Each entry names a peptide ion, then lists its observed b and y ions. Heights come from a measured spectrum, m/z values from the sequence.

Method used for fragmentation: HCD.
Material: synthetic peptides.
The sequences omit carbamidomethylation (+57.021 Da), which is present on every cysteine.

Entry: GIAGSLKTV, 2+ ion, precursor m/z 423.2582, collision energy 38
118.09 113 y1
171.11 999 b2
219.13 154 y2
242.15 74 b3
274.18 17 y5 2+
299.17 15 b4
347.23 478 y3
460.31 69 y4
547.34 43 y5
604.37 120 y6
675.40 128 y7

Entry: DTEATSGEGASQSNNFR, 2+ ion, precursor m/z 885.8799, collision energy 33
175.12 150 y1
217.08 226 b2
322.19 145 y2
346.12 351 b3
417.16 265 b4
436.23 102 y3
518.21 123 b5
550.27 142 y4
583.76 20 y11 2+
605.24 19 b6
637.31 376 y5
662.26 27 b7
677.80 19 y13 2+
713.32 10 y14 2+
765.36 231 y6
791.31 33 b8
848.33 19 b9
852.40 683 y7
919.36 24 b10
923.43 236 y8
980.45 999 y9
1006.40 7 b11
1109.50 270 y10
1166.52 733 y11
1253.55 795 y12
1354.60 462 y13
1425.64 141 y14
1554.68 18 y15

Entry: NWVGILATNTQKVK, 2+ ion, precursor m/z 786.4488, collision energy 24
147.11 76 y1
246.18 62 y2
301.13 778 b2
374.28 44 y3
400.20 629 b3
457.22 300 b4
502.33 30 y4
558.34 12 y10 2+
570.30 274 b5
586.85 151 y11 2+
603.38 54 y5
636.39 560 y12 2+
663.86 11 b12 2+
683.39 144 b6
713.40 24 b13 2+
717.43 110 y6
729.43 140 y13 2+
754.42 70 b7
818.47 363 y7
855.47 25 b8
889.51 639 y8
969.52 10 b9
1002.59 766 y9
1115.68 145 y10
1172.70 999 y11
1198.62 23 b11
1271.77 437 y12
1326.72 33 b12
1425.78 70 b13

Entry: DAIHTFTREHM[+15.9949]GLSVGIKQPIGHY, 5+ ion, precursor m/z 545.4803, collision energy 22
182.08 580 y1
187.07 213 b2
293.65 323 y5 2+
300.16 65 b3
357.68 110 y6 2+
376.16 168 y3
421.73 80 y7 2+
452.54 158 b11 3+
471.55 234 b12 3+
505.94 299 y14 3+
506.78 417 y9 2+
509.25 746 b13 3+
538.26 368 b14 3+
538.26 368 b5
556.32 209 y10 2+
586.30 999 y5
599.83 904 y11 2+
604.79 310 b10 2+
670.68 87 b18 3+
684.89 152 y13 2+
706.82 85 b12 2+
763.36 104 b13 2+
806.88 114 b14 2+
884.93 361 b16 2+
941.47 330 b17 2+
942.48 124 b8

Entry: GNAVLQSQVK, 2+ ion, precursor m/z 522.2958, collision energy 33
147.11 75 y1
172.07 475 b2
243.11 613 b3
246.18 53 y2
342.18 102 b4
351.71 44 y6 2+
374.24 32 y3
401.25 9 y7 2+
436.76 12 y8 2+
455.26 18 b5
461.27 248 y4
583.32 5 b6
589.33 296 y5
702.41 999 y6
798.41 4 b8
801.48 331 y7
872.52 177 y8

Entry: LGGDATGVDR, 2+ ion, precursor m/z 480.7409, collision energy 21
171.11 487 b2
175.12 126 y1
228.13 159 b3
290.15 124 y2
343.16 325 b4
395.69 97 y8 2+
414.20 254 b5
446.24 445 y4
515.25 108 b6
547.28 637 y5
618.32 386 y6
786.36 94 b9
790.37 599 y8
847.39 999 y9

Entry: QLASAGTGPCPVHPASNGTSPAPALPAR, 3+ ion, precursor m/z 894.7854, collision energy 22
175.12 27 y1
242.15 519 b2
312.70 53 y6 2+
313.19 386 b3
343.21 146 y3
348.21 16 y7 2+
396.74 186 y8 2+
400.22 128 b4
440.26 87 y9 2+
456.29 19 y4
471.26 220 b5
528.28 72 b6
624.38 210 y6
629.33 152 b7
638.81 52 b13 2+
686.35 100 b8
687.34 45 b14 2+
695.42 24 y7
703.87 231 y15 2+
722.85 27 b15 2+
766.37 39 b16 2+
772.40 229 y16 2+
792.47 450 y8
851.90 20 b18 2+
870.46 368 y18 2+
879.50 175 y9
902.43 70 b19 2+
943.43 45 b10
945.94 71 b20 2+
980.55 21 y10
994.47 29 b21 2+
999.00 699 y20 2+
1027.52 939 y21 2+
1029.99 43 b22 2+
1037.57 53 y11
1078.04 291 y22 2+
1106.55 999 y23 2+
1139.55 22 b12
1142.07 332 y24 2+
1151.62 31 y12
1170.57 22 b25 2+
1185.58 495 y25 2+
1221.10 670 y26 2+
1238.65 33 y13
1276.61 60 b13
1277.65 58 y27 2+
1406.74 98 y15

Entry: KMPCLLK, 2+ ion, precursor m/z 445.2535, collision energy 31
147.11 122 y1
259.12 3 b4 2+
260.14 65 b2
260.20 49 y2
315.69 89 y5 2+
357.20 3 b3
373.28 72 y3
381.21 5 y6 2+
517.23 30 b4
533.31 73 y4
630.36 999 y5
743.39 30 b6
761.40 227 y6

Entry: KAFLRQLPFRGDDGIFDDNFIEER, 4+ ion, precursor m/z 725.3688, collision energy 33
175.12 321 y1
200.14 15 b2
273.65 24 y4 2+
304.16 398 y2
347.18 21 y5 2+
433.20 662 y3
534.62 66 b14 3+
546.29 756 y4
572.32 22 b15 3+
621.34 17 b16 3+
629.38 31 b10 2+
659.68 31 b17 3+
693.36 393 y5
698.03 40 b18 3+
715.41 167 b12 2+
772.92 409 b13 2+
785.06 40 b20 3+
801.43 999 b14 2+
807.40 247 y6
851.42 22 y21 3+
857.97 819 b15 2+
900.45 55 y22 3+
922.43 184 y7
924.12 117 y23 3+
931.51 146 b16 2+
989.02 170 b17 2+
1037.45 204 y8
1046.53 217 b18 2+
1103.56 163 b19 2+
1177.09 26 b20 2+
1184.52 57 y9

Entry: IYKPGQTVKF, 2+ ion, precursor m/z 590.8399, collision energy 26
166.09 223 y1
277.15 174 b2
294.18 188 y2
405.25 56 b3
452.77 318 y8 2+
534.30 145 y9 2+
776.43 999 y7
887.50 202 b8
904.53 298 y8
1067.59 91 y9